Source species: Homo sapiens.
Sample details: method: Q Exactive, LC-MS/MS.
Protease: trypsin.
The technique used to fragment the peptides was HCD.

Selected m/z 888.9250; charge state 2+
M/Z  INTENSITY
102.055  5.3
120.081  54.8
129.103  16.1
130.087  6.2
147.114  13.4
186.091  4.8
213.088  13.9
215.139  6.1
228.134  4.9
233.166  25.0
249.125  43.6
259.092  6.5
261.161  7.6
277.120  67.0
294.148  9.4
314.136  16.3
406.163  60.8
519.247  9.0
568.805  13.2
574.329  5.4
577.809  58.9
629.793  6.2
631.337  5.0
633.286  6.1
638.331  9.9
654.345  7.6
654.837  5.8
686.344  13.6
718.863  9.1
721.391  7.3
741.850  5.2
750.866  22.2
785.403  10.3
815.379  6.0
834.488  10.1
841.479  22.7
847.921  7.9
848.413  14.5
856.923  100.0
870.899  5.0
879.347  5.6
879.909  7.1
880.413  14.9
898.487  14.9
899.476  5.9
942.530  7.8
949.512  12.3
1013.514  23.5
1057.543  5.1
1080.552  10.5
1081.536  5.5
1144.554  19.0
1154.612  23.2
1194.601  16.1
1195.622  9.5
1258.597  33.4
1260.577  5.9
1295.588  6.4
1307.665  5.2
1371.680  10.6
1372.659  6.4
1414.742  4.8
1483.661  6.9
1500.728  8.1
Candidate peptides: {"FEELNMDLFRSTM[Oxidation]K": "confident"}
Monoisotopic mass: 1775.8222 Da | Precursor error: +7.4 ppm | Protein match: Endoplasmic reticulum chaperone BiP (HSPA5, P11021) | Protein positions: 327-340 | Taxon: Homo sapiens
Peak labels:
  102.055 immonium E
  120.081 immonium F
  129.103 y1-H2O
  130.087 y1-NH3
  147.114 y1
  228.134 int. LN
  233.166 int. LF-CO
  249.125 a2
  259.092 int. EE
  261.161 int. LF
  277.120 b2
  294.148 y2
  406.163 b3
  519.247 b4
  574.329 y5-CH4SO
  633.286 b5
  638.331 y5
  654.345 y11-CH4SO²⁺
  686.344 y11²⁺
  718.863 y12-CH4SO²⁺
  750.866 y12²⁺
  785.403 y6
  815.379 y13²⁺
  834.488 y7-CH4SO
  856.923 p-CH4SO²⁺
  879.909 p-H2O²⁺
  880.413 p-NH3²⁺
  898.487 y7
  949.512 y8-CH4SO
  1013.514 y8
  1080.552 y9-CH4SO
  1144.554 y9
  1194.601 y10-CH4SO
  1258.597 y10
  1371.680 y11
  1500.728 y12